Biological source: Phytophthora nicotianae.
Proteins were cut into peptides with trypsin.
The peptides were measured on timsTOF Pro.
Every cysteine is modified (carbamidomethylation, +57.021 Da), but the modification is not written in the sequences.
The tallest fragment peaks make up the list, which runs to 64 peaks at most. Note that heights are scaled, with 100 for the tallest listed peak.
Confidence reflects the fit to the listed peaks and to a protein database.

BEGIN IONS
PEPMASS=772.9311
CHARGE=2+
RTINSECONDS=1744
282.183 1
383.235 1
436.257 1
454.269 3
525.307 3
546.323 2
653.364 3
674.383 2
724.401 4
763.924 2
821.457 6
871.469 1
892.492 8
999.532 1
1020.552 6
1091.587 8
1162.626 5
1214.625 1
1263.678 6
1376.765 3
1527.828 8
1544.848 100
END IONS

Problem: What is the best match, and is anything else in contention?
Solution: {"PAITAAQAFQNTLAK": "high, 99%"}

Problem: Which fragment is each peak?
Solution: {"b(3)": 282.183, "b(4)": 383.235, "b(5)-H2O": 436.257, "b(5)": 454.269, "b(6)": 525.307, "y(5)": 546.323, "b(7)": 653.364, "y(6)": 674.383, "b(8)": 724.401, "prec-H2O²⁺": 763.924, "y(7)": 821.457, "b(9)": 871.469, "y(8)": 892.492, "b(10)": 999.532, "y(9)": 1020.552, "y(10)": 1091.587, "y(11)": 1162.626, "b(12)": 1214.625, "y(12)": 1263.678, "y(13)": 1376.765, "prec": 1544.848}